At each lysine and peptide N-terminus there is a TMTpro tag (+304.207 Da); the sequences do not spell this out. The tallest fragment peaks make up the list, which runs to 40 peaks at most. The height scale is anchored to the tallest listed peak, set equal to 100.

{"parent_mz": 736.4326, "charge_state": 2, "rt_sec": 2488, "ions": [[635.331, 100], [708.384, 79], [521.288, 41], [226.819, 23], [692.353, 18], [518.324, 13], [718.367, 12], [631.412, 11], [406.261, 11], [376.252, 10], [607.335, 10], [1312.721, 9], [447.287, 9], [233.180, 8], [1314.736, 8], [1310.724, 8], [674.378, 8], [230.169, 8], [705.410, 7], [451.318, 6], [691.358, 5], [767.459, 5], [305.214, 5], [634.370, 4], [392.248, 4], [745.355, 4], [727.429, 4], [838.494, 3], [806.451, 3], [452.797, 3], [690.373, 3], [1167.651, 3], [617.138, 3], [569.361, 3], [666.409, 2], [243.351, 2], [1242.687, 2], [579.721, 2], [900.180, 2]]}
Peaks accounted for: 451.318 is y1+, 666.409 is y3+, 767.459 is y4+, 838.494 is y5+, 392.248 is b1+, 521.288 is b2+, 634.370 is b3+, 705.410 is b4+, 806.451 is b5+, 727.429 is parent-H2O++, 305.214 is whole tag
Peptide: SQ[Deamidated]IATSQK
Chance of being right: 0.99
Calculated monoisotopic mass: 1470.8539 Da | Error: -2.2 ppm | Source protein: Sec translocon accessory complex subunit YajC (yajC, Q6MKZ1)

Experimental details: For digestion, trypsin was used. The instrument was Orbitrap Fusion Lumos.